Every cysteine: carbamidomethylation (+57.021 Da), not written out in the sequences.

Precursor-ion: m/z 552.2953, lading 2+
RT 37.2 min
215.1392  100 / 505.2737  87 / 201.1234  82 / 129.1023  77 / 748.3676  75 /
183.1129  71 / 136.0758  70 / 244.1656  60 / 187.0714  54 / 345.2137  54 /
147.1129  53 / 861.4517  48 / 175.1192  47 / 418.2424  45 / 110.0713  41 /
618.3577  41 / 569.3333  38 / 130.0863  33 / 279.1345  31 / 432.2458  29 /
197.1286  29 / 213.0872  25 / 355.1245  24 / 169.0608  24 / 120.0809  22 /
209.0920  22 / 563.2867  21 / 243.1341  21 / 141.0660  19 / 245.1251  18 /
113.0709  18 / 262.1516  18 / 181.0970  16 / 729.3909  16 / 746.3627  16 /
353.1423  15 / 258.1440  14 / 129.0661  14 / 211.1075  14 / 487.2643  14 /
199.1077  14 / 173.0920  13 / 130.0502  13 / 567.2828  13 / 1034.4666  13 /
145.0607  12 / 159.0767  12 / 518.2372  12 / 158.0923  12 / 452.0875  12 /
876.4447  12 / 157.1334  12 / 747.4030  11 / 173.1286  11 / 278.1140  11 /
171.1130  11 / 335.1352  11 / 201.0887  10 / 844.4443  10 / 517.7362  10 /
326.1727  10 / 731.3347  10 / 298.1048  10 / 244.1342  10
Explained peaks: 147.1129 [y1 +K], 345.2137 [y3 +PT], 432.2458 [y4 +S], 563.2867 [y5 +M], 748.3676 [y7 +GQ], 861.4517 [y8 +L], 243.1341 [b2 +EI], 129.1023 [y1-H2O], 130.0863 [y1-NH3], 731.3347 [y7-NH3], 215.1392 [a2]
Top hit: EILGQMSPTK (confidence 90%)
Modifications: none; Molecular formula: C47H82N12O16S; Intensity explained: 29%; Bonds covered: 6 of 9; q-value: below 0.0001; From protein: Microtubule associated protein 1A (MAP1A, G1SNP7); Taxon: Oryctolagus cuniculus; Precursor neutral mass: 1102.576 Da; Order not fixed by the main ion series: E1-I2, G4-Q5, P8-T9

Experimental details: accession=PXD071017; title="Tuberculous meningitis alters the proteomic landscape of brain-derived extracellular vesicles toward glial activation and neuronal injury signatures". Source species: Oryctolagus cuniculus. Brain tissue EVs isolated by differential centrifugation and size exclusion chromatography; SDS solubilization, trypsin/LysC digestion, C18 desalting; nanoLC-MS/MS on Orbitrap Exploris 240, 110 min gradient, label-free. Sample details: material: brain-derived extracellular vesicles. Digestion protease: trypsin. The data come from Orbitrap Exploris 240.